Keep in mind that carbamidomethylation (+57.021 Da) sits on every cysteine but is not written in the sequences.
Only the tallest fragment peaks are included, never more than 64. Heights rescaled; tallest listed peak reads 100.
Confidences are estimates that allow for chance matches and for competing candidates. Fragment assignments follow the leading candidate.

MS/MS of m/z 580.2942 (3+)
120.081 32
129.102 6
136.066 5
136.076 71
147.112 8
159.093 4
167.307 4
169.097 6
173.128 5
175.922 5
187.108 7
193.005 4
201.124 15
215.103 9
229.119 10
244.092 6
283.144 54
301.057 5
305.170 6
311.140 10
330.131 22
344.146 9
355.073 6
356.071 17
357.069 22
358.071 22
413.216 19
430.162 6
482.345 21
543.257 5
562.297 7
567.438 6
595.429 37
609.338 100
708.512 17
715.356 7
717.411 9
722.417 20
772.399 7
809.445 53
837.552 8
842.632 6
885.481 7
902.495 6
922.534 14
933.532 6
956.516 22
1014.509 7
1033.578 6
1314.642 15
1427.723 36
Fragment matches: {"609.338": "y5", "809.445": "y7", "330.131": "b3", "722.417": "y6", "413.216": "y3", "922.534": "y8", "344.146": "internal DDL", "215.103": "b2", "147.112": "y1", "187.108": "a2", "129.102": "y1-H2O", "1033.578": "y9-NH3", "305.170": "y5++"}
Peptide call: VDDLMDQLSIPVHEK
Confidence: 99%
Other possibilities: -
Modifications: none | Monoisotopic mass: 1737.8607 Da | Error: +0.0 ppm | Share of listed intensity explained: 34% | Cleavages seen: 8 of 14 | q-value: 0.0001 | Order not shown by the fragments: V1-D2, L4-Q7, P11-V12, H13-E14

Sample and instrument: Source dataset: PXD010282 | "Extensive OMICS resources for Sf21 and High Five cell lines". Species in the dataset: Spodoptera frugiperda and Trichoplusia ni. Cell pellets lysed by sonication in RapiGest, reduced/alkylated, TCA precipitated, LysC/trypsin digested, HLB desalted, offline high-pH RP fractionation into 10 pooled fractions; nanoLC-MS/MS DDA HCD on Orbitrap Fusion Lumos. Digestion: trypsin. Where isotope peaks gave a fragment's charge, it was converted to its singly charged m/z.